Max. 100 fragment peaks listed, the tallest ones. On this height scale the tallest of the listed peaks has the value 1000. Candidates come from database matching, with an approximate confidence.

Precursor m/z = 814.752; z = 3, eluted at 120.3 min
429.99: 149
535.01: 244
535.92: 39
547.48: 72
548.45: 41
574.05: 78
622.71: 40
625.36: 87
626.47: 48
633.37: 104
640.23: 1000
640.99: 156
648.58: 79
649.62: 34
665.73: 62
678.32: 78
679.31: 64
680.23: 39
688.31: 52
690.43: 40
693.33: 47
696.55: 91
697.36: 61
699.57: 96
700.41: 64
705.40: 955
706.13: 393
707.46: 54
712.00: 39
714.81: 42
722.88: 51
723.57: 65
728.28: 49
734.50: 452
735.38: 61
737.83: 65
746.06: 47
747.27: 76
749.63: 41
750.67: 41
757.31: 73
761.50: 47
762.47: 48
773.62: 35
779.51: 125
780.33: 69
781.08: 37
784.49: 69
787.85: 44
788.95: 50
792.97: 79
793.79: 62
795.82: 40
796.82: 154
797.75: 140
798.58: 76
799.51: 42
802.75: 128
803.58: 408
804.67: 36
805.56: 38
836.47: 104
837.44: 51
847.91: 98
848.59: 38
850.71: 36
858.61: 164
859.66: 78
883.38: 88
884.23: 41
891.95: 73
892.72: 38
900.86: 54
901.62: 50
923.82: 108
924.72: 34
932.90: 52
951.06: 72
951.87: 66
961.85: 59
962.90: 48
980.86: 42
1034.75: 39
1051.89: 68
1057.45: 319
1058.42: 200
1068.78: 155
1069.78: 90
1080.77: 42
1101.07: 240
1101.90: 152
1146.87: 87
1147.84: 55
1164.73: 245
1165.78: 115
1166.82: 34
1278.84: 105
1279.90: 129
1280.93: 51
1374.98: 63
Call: SEFSQVASNTIPLPLPQPNTC[+71.0371]K (prob. 0.70); alternatively something else (prob. 0.30)
Peak annotations:
* 429.99 = y7(2+)
* 535.01 = y9(2+)
* 633.37 = y5
* 640.23 = y11(2+)
* 678.32 = b6
* 696.55 = y12(2+)
* 761.50 = y6
* 803.58 = y14(2+)
* 836.47 = b8
* 837.44 = b8 iso1
* 847.91 = y15(2+)
* 858.61 = y7
* 859.66 = y7 iso1
* 883.38 = y16(2+)
* 923.82 = y17-18(2+)
* 1068.78 = y9
* 1069.78 = y9 iso1
* 1164.73 = b11
* 1165.78 = b11 iso1
* 1278.84 = y11

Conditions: The sample under study is from Homo sapiens. Conditions of this sample: material: carotid atherosclerotic plaque tissue; clinical group: carotid atherosclerosis; method: SDS-PAGE in-gel tryptic digest, label-free LC-MS/MS; fraction: gel band 4. Proteins were subjected to digestion with trypsin. Fragmentation mode: CID. The fragment scans are low resolution (about ±0.5 m/z).